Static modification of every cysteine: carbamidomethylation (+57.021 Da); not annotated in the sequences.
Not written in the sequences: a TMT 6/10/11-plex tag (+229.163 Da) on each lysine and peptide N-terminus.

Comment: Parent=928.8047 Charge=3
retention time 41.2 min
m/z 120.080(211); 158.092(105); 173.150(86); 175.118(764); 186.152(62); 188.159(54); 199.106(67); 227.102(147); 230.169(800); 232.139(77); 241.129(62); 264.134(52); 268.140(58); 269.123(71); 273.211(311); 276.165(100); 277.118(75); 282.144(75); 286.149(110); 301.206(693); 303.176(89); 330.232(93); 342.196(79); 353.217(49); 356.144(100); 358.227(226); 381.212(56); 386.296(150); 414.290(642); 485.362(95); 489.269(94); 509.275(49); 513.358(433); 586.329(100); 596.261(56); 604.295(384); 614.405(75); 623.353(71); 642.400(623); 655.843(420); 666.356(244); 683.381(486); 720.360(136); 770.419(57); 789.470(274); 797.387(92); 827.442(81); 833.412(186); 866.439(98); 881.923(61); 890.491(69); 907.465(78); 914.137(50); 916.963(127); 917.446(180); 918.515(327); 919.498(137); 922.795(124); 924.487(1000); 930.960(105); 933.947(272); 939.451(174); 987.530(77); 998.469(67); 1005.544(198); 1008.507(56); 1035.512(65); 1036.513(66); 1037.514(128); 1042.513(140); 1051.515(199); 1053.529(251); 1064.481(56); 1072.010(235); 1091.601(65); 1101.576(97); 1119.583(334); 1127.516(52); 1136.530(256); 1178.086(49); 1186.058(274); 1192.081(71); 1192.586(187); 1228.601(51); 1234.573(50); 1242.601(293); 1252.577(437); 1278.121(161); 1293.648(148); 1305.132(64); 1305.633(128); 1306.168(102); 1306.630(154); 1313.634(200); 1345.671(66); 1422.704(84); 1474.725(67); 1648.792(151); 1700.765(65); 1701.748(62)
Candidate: ALVEFESNPEETREPGSPPSVQR [0.99]
Modifications: only the fixed ones
Molecular formula: C117[13C]4H191N32[15N]O42
Mass error: -0.2 ppm
Bond coverage: 19 of 22
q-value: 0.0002
From protein: Coiled-coil domain-containing protein 86 (CCDC86, Q9H6F5)
Protein positions: 31-53
Taxon: Homo sapiens
Neutral mass: 2783.392 Da
Stretches of unproven order: P9-E10, T12-R13, P19-S20
Interpreted peaks: 120.080 is F immonium, 158.092 is y1-NH3, 175.118 is y1, 199.106 is int. PE-CO, 227.102 is int. PE, 230.169 is cleaved tag, 264.134 is int. SPP-H2O, 273.211 is a1, 277.118 is int. EF, 282.144 is int. SPP, 286.149 is y2-NH3, 301.206 is b1, 303.176 is y2, 342.196 is y6(2+), 356.144 is int. PEE, 381.212 is int. PPSV, 386.296 is a2, 414.290 is b2, 485.362 is a3, 489.269 is int. LVEF, 513.358 is b3, 586.329 is y5, 614.405 is a4, 642.400 is b4, 655.843 is y12(2+), 666.356 is y6-NH3, 683.381 is y6, 720.360 is y13(2+), 770.419 is y7, 789.470 is b5, 827.442 is y8, 833.412 is y15(2+), 866.439 is b13(2+), 881.923 is y16-NH3(2+), 907.465 is y9-NH3, 918.515 is b6, 922.795 is parent-H2O(3+), 924.487 is y9, 930.960 is b14(2+), 933.947 is y17(2+), 987.530 is b7-H2O, 998.469 is y18(2+), 1005.544 is b7, 1035.512 is y10-H2O, 1036.513 is y10-NH3, 1042.513 is b17-H2O(2+), 1051.515 is b17(2+), 1053.529 is y10, 1072.010 is y19(2+), 1101.576 is b8-H2O, 1119.583 is b8, 1127.516 is y20-H2O(2+), 1136.530 is y20(2+), 1186.058 is y21(2+), 1192.081 is b20(2+), 1192.586 is b20(2+) iso1, 1242.601 is y22(2+), 1293.648 is y12-NH3, 1305.633 is b22(2+), 1345.671 is b10, 1422.704 is y13-NH3, 1474.725 is b11, 1648.792 is y15-NH3

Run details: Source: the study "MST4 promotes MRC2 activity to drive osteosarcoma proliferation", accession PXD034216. The biological material was derived from Homo sapiens. Conditions of this sample: strain: SaOS-2; material: osteosarcoma cells; tmt mix: MST4 overexpression and empty vector control, three replicates each. The proteins had been digested by trypsin. Fragment spectra were generated by HCD and measured on Orbitrap Fusion.